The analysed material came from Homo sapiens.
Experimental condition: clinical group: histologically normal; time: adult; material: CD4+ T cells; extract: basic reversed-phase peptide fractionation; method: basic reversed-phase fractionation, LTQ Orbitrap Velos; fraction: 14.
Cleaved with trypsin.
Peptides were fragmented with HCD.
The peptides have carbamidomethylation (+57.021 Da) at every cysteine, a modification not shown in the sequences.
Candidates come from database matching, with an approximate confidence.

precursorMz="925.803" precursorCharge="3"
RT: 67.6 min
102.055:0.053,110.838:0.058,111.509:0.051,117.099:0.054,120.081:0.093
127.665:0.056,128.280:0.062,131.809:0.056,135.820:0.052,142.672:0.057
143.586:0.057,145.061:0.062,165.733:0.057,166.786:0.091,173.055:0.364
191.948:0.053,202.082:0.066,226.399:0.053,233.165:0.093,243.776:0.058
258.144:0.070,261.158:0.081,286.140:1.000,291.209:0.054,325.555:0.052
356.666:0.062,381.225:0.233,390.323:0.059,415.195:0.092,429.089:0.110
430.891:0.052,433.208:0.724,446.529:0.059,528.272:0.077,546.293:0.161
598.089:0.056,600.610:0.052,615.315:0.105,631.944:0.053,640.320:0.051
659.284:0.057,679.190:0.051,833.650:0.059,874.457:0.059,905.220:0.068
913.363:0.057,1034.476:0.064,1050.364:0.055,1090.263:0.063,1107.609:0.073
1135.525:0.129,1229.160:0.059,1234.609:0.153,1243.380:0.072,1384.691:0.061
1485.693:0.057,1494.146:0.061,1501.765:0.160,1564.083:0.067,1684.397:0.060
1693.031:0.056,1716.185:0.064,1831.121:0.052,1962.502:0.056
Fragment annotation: 286.14 (b2+); 433.21 (b3+); 173.06 (b1+); 381.23 (y3+); 546.29 (b4+); 1501.77 (y13+); 1234.61 (y10+); 1135.53 (y9+); 615.32 (b5-H2O+); 233.17 (int(IF-CO)); 120.08 (F immonium); 415.20 (b3-H2O+); 261.16 (int(IF)); 528.27 (b4-H2O+); 258.14 (a2+); 202.08 (int(SN)); 1034.48 (y8+); 145.06 (a1+); 874.46 (y7+); 102.06 (E immonium)
Best match: (carb)-EIFISNITQANPGIVTCLENHPHK (prob. 90%)
Modifications: carbamylation on the N-terminus
Formula: C121H191N35O38S
Monoisotopic mass: 2774.3810 Da
Cleavages seen: 10 of 23
Protein: Ubiquitin-like modifier-activating enzyme 6 (UBA6, A0AVT1)
Observed mass: 2774.387 Da